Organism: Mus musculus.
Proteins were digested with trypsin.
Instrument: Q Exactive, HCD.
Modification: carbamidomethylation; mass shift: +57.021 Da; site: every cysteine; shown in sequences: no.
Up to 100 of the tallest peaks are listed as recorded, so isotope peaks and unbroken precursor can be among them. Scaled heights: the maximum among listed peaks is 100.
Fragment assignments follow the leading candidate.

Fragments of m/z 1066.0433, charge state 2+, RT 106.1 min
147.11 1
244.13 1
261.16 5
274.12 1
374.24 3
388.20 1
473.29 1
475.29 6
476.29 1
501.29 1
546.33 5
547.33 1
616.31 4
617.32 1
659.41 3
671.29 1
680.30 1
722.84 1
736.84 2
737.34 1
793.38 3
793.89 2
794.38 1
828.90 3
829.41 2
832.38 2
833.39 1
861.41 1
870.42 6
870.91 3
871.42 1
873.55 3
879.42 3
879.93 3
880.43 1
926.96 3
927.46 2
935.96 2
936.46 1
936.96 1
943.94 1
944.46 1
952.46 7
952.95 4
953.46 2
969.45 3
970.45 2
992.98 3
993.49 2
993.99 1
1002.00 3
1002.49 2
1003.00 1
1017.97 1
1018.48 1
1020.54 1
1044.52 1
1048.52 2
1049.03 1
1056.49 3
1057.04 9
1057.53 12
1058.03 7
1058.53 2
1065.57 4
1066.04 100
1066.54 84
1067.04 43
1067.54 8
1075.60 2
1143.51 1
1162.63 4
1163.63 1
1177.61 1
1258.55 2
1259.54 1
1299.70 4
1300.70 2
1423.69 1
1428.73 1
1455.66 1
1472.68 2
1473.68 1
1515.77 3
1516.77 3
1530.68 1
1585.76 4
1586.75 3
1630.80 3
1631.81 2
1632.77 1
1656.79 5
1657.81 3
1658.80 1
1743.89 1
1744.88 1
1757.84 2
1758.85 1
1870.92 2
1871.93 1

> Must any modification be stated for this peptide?
No modifications to list.

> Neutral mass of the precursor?
A neutral mass of 2130.072 Da follows from (m/z − 1.00728) × 2.

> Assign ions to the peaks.
1066.04	prec 2+
1066.54	prec 2+ M+1
1067.04	prec 2+ M+2
1057.53	prec-H2O 2+ M+1
1057.04	prec-H2O 2+
1067.54	prec 2+ M+3
952.46	y17 2+
1058.03	prec-H2O 2+ M+2
475.29	y4
870.42	b16-H2O 2+
261.16	y2
546.33	y5
1656.79	b15
1585.76	b14
1299.70	y12
616.31	b5
1162.63	y11
952.95	y17 2+ M+1
828.90	b15 2+
969.45	b8
374.24	y3
659.41	y6
879.42	b16 2+
1515.77	y14
1002.00	y18 2+
879.93	b16 2+ M+1
793.38	b14 2+
870.91	b16-H2O 2+ M+1
992.98	b18 2+
926.96	b17-H2O 2+
1586.75	b14 M+1
1056.49	b9
873.55	y8
1630.80	y15
1516.77	y14 M+1
970.45	b8 M+1
829.41	b15 2+ M+1
793.89	b14 2+ M+1
1002.49	y18 2+ M+1
1258.55	b11
832.38	b7
935.96	b17 2+
927.46	b17-H2O 2+ M+1
993.49	b18 2+ M+1
1631.81	y15 M+1
736.84	b13 2+
1300.70	y12 M+1
1058.53	prec-H2O 2+ M+3
1870.92	b17
1075.60	y10
1757.84	b16
1472.68	b13
880.43	b16 2+ M+2
617.32	b5 M+1
993.99	b18 2+ M+2
737.34	b13 2+ M+1
1473.68	b13 M+1
1003.00	y18 2+ M+2
274.12	int(CI)
1259.54	b11 M+1
1743.89	y16
871.42	b16-H2O 2+ M+2
936.46	b17 2+ M+1
680.30	b12 2+
501.29	b4
547.33	y5 M+1
1428.73	y13
1871.93	b17 M+1
833.39	b7 M+1
1163.63	y11 M+1
388.20	b3
476.29	y4 M+1
473.29	a4
943.94	y17-NH3 2+
794.38	b14 2+ M+2
671.29	b12-H2O 2+
244.13	y2-NH3
1758.85	b16 M+1
936.96	b17 2+ M+2
1143.51	b10
1455.66	b13-NH3
147.11	y1

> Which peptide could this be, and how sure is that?
KVCIDSEHSSDTLLATLNK
Estimated confidence: confident

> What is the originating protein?
Copper transport protein ATOX1 (Atox1, O08997), residues 39 to 57.

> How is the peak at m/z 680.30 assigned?
It is b12 2+ at m/z 680.30: the first 12 residues (KVCIDSEHSSDT), charge 2+.